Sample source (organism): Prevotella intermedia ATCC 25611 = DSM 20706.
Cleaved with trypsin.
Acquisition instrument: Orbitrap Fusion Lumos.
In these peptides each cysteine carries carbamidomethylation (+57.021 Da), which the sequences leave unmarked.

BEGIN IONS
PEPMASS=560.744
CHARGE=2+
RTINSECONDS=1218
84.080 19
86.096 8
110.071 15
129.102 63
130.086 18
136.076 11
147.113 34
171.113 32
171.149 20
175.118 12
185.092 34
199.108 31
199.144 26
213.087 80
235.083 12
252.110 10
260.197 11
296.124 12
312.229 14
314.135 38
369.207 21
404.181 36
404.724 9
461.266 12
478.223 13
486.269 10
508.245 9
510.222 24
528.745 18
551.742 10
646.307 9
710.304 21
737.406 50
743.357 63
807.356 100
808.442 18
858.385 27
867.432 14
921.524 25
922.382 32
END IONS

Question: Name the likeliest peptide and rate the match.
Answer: TPDPSDMETK, high, 99%

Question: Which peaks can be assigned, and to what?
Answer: 84.080 imm K-NH3 | 129.102 y1-H2O | 130.086 y1-NH3 | 147.113 y1 | 171.113 a2 | 199.108 b2 | 296.124 b3-H2O | 314.135 b3 | 404.181 y7 2+ | 508.245 y4 | 510.222 y9 2+ | 551.742 p-H2O 2+ | 710.304 y6 | 807.356 y7 | 922.382 y8
Likely co-fragmented peptide: VVLAPEHAKR, 2+, precursor 560.33. Ions: 175.118 y1 | 199.144 b2 | 312.229 b3 | 737.406 y6 | 808.442 y7 | 921.524 y8